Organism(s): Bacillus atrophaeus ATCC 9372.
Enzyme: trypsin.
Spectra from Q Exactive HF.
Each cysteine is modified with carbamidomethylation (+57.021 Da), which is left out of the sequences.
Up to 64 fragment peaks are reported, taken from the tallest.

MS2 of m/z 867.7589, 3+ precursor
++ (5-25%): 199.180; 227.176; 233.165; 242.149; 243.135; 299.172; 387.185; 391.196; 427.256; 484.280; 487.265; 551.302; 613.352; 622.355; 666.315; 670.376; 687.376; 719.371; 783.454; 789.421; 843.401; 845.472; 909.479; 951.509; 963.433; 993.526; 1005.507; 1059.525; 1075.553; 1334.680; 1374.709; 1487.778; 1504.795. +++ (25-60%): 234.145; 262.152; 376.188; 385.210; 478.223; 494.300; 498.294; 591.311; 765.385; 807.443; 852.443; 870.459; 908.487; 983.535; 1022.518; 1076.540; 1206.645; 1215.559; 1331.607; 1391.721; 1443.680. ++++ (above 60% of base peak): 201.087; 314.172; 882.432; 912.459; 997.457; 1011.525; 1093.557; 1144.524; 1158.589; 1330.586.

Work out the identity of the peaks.
y2+ (262.152), y3+ (391.196), y4+ (478.223), y5+ (591.311), y6+ (719.371), y7+ (882.432), y8+ (997.457), y9+ (1144.524), y10+ (1215.559), y11+ (1330.586), y12+ (1443.680), b5+ (551.302), b6+ (666.315), b7+ (765.385), b8+ (912.459), b9+ (1011.525), b10+ (1158.589), b9-H2O+ (993.526), internal QL (242.149), internal FID (376.188)

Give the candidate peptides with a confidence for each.
VSHLNDVFVFIDAFDYQLSESR - 99%
Probably mixed in: AEIIAVGSELLLGQIANTNAQFISK, 3+, precursor 867.49. Ions: b2+ (201.087), y2+ (234.145), b3+ (314.172), b4+ (427.256), y4+ (494.300), b5+ (498.294), y5+ (622.355), b9+ (870.459), y8+ (908.487), b10+ (983.535), y10+ (1093.557), y11+ (1206.645), y13+ (1391.721)